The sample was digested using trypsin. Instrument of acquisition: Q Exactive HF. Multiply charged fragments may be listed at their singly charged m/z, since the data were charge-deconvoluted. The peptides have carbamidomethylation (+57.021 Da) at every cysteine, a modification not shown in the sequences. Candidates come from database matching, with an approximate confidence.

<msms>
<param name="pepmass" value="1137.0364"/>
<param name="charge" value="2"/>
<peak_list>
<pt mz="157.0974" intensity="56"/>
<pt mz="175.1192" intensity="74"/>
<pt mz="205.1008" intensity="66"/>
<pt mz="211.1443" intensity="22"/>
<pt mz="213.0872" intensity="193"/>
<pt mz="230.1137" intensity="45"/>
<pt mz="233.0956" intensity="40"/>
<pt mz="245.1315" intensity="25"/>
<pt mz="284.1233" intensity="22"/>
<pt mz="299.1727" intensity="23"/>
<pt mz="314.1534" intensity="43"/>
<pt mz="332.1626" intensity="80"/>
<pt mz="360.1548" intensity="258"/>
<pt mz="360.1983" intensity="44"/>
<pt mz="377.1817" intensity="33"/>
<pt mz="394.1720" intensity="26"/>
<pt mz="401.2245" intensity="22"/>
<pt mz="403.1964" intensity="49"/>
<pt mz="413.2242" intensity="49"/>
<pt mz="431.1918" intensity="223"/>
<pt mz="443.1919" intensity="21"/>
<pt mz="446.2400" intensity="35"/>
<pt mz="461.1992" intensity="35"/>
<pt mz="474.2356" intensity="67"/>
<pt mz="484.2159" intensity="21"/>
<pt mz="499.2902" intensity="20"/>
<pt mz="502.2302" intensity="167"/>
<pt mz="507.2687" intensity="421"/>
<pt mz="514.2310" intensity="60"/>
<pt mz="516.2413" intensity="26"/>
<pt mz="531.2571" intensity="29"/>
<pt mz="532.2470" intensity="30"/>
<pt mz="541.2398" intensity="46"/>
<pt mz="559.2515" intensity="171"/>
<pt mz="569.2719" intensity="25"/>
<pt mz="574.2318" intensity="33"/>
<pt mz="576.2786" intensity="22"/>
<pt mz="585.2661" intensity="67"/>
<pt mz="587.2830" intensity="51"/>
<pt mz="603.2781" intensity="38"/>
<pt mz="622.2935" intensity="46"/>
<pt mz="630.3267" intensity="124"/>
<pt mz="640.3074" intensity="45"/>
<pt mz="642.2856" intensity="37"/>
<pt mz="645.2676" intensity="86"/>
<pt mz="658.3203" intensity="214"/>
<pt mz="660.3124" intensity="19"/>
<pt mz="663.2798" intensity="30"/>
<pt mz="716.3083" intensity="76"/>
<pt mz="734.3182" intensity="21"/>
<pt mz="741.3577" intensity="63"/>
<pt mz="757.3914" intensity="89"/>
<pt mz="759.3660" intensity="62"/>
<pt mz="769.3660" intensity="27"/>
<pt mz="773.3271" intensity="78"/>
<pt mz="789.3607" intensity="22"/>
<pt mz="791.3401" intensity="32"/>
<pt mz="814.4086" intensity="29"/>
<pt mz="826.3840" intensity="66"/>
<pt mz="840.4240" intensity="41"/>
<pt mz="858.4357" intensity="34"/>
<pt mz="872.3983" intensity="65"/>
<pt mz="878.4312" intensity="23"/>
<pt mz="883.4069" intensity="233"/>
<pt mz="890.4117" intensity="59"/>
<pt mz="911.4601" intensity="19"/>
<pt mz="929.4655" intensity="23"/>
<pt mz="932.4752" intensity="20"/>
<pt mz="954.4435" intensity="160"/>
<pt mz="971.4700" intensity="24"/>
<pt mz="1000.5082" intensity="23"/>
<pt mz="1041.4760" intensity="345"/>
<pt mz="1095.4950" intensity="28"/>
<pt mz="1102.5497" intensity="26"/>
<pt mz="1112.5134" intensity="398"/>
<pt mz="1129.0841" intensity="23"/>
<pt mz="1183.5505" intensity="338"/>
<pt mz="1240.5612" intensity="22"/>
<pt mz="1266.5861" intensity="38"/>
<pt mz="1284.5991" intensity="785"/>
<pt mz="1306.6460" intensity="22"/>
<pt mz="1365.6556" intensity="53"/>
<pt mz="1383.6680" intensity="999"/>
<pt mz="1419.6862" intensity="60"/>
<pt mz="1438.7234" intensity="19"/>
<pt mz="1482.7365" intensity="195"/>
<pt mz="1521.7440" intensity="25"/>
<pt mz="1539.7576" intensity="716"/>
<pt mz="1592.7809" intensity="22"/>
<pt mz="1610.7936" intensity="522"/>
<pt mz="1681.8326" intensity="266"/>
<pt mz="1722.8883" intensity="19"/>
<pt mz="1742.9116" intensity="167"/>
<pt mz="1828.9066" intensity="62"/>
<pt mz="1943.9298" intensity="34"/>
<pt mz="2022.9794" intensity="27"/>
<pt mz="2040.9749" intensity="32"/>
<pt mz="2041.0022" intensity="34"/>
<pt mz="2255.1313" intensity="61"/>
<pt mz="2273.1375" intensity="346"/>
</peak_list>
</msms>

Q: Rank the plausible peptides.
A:
- TMPDFAAGVVTAASAGGFDFGQR 99%

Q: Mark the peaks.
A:
175.12	y1
360.20	y3
507.27	y4
622.29	y5
769.37	y6
826.38	y7
883.41	y8
954.44	y9
1041.48	y10
1112.51	y11
1183.55	y12
1284.60	y13
1383.67	y14
1482.74	y15
1539.76	y16
1610.79	y17
1681.83	y18
1828.91	y19
1943.93	y20
2040.97	y21
233.10	b2
663.28	b6
734.32	b7
791.34	b8
890.41	b9
1095.50	y11-NH3
1266.59	y13-H2O
1365.66	y14-H2O
1521.74	y16-H2O
1592.78	y17-H2O
2022.98	y21-H2O
574.23	b5-H2O
645.27	b6-H2O
716.31	b7-H2O
773.33	b8-H2O
872.40	b9-H2O
971.47	b10-H2O
205.10	a2
157.10	internal-GV
213.09	internal-PD
230.11	internal-AAS
299.17	internal-AAGV
360.15	internal-PDF
431.19	internal-PDFA
502.23	internal-PDFAA
559.25	internal-PDFAAG

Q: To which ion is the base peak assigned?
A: It is y14 at m/z 1383.6680: the last 14 residues (VTAASAGGFDFGQR), charge 1+.

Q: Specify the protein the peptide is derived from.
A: Actinorhodin polyketide putative beta-ketoacyl synthase 2 (SRIMR7_02400, A0ABY3YSM7), residues 110 to 132.

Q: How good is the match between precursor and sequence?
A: With a calculated m/z of 1137.0364, the error comes to 0.0 ppm.

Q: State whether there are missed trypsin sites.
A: No site was missed.